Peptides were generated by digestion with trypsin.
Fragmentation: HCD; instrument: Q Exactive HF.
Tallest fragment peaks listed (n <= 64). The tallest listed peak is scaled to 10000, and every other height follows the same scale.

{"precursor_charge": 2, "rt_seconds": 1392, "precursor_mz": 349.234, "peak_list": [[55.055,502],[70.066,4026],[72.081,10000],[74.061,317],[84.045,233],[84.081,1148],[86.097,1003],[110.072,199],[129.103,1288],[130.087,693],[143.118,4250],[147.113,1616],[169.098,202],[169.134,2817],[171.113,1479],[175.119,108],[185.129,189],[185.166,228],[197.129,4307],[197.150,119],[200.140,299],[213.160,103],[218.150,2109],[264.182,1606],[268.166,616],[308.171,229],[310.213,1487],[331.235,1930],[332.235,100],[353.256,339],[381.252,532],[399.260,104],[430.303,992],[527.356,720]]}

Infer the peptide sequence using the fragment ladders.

The 2+ precursor at m/z 349.234 corresponds to a neutral mass of 696.453 Da.

y ladder as read from the C-terminus, with water plus a proton (19.018) as the base:
y1 147.113: +128.095 = K
y2 218.150: +71.037 = A
y3 331.235: +113.085 = L/I
y4 430.303: +99.068 = V
y5 527.356: +97.053 = P
Intact peptide (MH+) less the final y ion: 170.10 = a gap (could be A + V, or G + L/I, in either order)

Start at 1.007 (a proton) and follow the b series from the N-terminus:
b2 171.113: +170.106 = a gap (could be A + V, or G + L/I, in either order)
b3 268.166: +97.053 = P

Combined: <170.106>PVLAK. These steps give only the mass of each gap. L = Leu or Ile.

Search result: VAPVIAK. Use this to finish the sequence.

VA accounts for the 170.106 gap (calc. 170.106).
Total: 696.453 Da calculated, 696.453 Da from the precursor.

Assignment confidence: 0.98
Ions assigned: y1 at 147.113, y2 at 218.150, y3 at 331.235, y4 at 430.303, y5 at 527.356, y5(2+) at 264.182, b2 at 171.113, b3 at 268.166, y1-H2O at 129.103, y1-NH3 at 130.087, y2-H2O at 200.140, a2 at 143.118, internal AP at 169.098, internal PV-CO at 169.134, internal IA at 185.129, internal VI-CO at 185.166, internal PV at 197.129, internal VI at 213.160, internal PVI at 310.213, internal APVI at 381.252, imm(P) at 70.066, imm(V) at 72.081, imm(K-NH3) at 84.081, imm(L/I) at 86.097